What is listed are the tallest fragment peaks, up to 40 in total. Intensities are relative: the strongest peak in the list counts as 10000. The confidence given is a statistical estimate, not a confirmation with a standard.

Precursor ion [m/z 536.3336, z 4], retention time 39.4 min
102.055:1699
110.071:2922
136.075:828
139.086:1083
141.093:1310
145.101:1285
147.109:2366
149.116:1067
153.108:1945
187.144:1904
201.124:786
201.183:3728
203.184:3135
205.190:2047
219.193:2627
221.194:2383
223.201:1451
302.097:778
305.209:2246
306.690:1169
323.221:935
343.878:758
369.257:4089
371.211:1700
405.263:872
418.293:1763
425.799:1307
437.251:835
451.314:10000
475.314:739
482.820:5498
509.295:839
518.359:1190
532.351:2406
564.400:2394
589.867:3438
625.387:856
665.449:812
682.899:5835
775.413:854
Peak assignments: 451.31: y1 +K[iTRAQ8plex], 564.40: y2 +I, 665.45: y3 +T, 369.26: b1(2+) +[iTRAQ8plex]-K[iTRAQ8plex], 425.80: b2(2+) +L, 482.82: b3(2+) +N, 532.35: b4(2+) +V, 589.87: b5(2+) +N[Deamidated], 625.39: b6(2+) +A, 682.90: b7(2+) +D, 302.10: int(N[Deamidated]AD), 305.21: intact tag
Call: [iTRAQ8plex]-K[iTRAQ8plex]LNVN[Deamidated]ADLTIK[iTRAQ8plex]
P(correct): 98%
Mods: an iTRAQ 8-plex tag on the N-terminus, an iTRAQ 8-plex tag on K1, deamidation on N5 and an iTRAQ 8-plex tag on K11 | Elemental formula: C75[13C]21H168N23[15N]3O27 | Calculated mass: 2141.3188 Da | Error: -6.3 ppm | Matched intensity: 47% | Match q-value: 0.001

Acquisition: Organism(s): Capra hircus. The sample: strain: Anhui white goat; material: ovary; itraq mix: prepubertal and pubertal ovaries. Cleavage enzyme: trypsin. Which instrument? Q Exactive HF.